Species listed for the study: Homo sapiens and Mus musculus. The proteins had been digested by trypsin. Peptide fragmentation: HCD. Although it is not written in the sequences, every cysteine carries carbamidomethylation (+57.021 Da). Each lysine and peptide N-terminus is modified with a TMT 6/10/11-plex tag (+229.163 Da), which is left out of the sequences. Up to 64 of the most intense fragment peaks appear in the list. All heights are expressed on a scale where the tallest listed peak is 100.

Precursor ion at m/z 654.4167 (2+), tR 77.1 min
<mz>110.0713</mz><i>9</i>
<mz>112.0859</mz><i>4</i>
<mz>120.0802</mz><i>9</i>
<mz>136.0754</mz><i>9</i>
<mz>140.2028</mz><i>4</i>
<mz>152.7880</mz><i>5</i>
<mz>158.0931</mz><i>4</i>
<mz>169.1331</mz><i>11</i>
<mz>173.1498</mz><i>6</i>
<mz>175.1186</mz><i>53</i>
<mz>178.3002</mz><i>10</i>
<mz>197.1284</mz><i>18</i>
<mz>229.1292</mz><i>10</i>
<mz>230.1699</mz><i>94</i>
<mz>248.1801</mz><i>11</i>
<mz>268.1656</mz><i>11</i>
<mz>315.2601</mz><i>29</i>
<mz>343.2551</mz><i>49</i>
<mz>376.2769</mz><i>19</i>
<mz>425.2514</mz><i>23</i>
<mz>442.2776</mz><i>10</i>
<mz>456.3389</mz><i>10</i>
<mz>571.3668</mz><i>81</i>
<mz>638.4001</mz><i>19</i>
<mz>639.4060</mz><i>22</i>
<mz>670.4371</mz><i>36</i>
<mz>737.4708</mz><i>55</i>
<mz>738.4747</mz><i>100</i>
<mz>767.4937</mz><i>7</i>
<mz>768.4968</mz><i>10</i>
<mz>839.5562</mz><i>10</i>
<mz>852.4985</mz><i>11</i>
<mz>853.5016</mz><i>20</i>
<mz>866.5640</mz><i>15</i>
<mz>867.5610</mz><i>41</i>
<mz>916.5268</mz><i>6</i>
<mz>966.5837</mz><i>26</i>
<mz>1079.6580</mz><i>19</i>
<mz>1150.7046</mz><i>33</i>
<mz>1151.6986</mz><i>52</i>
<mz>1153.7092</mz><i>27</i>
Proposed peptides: {"LLDVPVPVAR": 0.99}
Annotated peaks: 112.0859 is imm(R-NH3), 158.0931 is y1-NH3, 169.1331 is int VP-CO, 175.1186 is y1, 197.1284 is int VP, 229.1292 is y2-NH3, 230.1699 is tag ion, 268.1656 is int PVA, 315.2601 is a1, 343.2551 is b1, 425.2514 is y4-NH3, 442.2776 is y4, 456.3389 is b2, 571.3668 is b3, 638.4001 is y6, 670.4371 is b4, 737.4708 is y7, 767.4937 is b5, 852.4985 is y8, 866.5640 is b6